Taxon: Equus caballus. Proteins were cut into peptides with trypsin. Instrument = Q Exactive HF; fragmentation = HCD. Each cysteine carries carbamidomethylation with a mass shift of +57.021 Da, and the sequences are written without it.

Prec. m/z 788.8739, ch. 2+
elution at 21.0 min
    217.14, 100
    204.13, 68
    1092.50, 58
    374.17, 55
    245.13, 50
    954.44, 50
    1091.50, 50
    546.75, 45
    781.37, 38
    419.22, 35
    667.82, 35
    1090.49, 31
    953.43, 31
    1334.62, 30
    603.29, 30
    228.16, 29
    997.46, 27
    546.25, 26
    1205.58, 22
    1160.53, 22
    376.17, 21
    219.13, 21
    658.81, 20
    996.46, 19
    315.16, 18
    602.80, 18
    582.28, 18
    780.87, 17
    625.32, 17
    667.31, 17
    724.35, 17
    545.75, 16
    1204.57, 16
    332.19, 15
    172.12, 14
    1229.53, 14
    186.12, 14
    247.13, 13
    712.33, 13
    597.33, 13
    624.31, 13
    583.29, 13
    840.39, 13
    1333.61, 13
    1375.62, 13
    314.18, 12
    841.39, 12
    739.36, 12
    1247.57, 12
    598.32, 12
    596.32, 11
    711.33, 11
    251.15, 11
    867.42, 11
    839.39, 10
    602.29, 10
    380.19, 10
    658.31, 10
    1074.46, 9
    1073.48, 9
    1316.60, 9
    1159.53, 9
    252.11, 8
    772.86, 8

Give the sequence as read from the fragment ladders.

Precursor: m/z 788.8739; charge: 2+; neutral mass: 1575.733 Da.

y series, read from the C-terminus, beginning at water plus a proton (19.018):
y2 204.13: +185.11 = tentatively G + K, order unknown
y3 332.19: +128.06 = Q
y4 419.22: +87.03 = S
y5 582.28: +163.06 = Y
y6 711.33: +129.05 = E
y7 839.39: +128.06 = Q
y8 953.43: +114.04 = N
y9 1090.49: +137.06 = H
The last y ion falls 486.25 short of MH+, which corresponds to an unread stretch

b-ion series, N-terminus onward, starting at 1.007 (a proton):
b2 245.13: +244.12 = tentatively F + P, or L/I + M, order unknown
b3 374.17: +129.04 = E
b5 624.31: +250.14 = tentatively H + L/I, order unknown

Joining the ladders at b 374.17 and y 1090.49: 113.09 = L/I

Sequence with mass gaps: [244.12 Da]ELHNQEYSQ[185.11 Da]. Mass does not tell L from I, so L stands for either.

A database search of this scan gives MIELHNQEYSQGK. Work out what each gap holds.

MI weighs 244.125, for the gap of 244.12.
GK weighs 185.116, for the gap of 185.11.
Whole peptide: calculated 1575.735 Da, measured 1575.733.

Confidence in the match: high, 99%
Peak identities: y2-H2O = 186.12, y2 = 204.13, a2 = 217.14, b2 = 245.13, y3-H2O = 314.18, y3-NH3 = 315.16, y3 = 332.19, b3 = 374.17, ELH internal = 380.19, y4 = 419.22, y9²⁺ = 545.75, y5 = 582.28, a5 = 596.32, y10²⁺ = 602.29, b5 = 624.31, y11-NH3²⁺ = 658.31, y6 = 711.33, y7 = 839.39, y8 = 953.43, y9-NH3 = 1073.48, y9 = 1090.49